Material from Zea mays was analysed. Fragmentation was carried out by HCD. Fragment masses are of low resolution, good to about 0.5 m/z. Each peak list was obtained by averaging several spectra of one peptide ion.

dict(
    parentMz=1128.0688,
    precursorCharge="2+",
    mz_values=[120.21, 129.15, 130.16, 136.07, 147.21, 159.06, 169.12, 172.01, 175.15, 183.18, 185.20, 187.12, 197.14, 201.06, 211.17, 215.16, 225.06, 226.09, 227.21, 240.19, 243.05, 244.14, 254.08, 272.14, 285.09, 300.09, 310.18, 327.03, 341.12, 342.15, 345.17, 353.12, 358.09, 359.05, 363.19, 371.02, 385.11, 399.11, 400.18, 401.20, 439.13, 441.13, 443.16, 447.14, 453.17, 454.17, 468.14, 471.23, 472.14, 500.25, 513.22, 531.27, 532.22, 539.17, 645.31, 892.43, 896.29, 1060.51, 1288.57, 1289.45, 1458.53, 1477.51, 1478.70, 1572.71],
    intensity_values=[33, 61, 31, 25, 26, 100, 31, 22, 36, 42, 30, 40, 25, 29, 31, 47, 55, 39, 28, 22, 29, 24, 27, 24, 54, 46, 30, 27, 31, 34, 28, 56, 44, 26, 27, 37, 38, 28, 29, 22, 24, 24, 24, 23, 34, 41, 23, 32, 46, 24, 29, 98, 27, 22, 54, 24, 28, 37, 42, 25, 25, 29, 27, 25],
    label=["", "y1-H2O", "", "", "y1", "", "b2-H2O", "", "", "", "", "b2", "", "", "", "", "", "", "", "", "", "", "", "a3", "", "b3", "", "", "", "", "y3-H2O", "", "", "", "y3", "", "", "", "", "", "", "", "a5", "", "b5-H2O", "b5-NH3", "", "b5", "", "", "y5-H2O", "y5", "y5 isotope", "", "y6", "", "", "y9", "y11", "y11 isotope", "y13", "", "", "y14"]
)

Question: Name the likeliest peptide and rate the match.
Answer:
1. SVLNGIVNGIDINDWNPATDK | near certain, 99%

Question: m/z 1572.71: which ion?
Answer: The peak at m/z 1572.71 comes from y14, that is, the last 14 residues (NGIDINDWNPATDK), charge 1+.

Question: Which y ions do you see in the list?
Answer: y1, y3, y5, y6, y9, y11, y13 and y14.

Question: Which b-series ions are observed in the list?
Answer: b2, b3 and b5.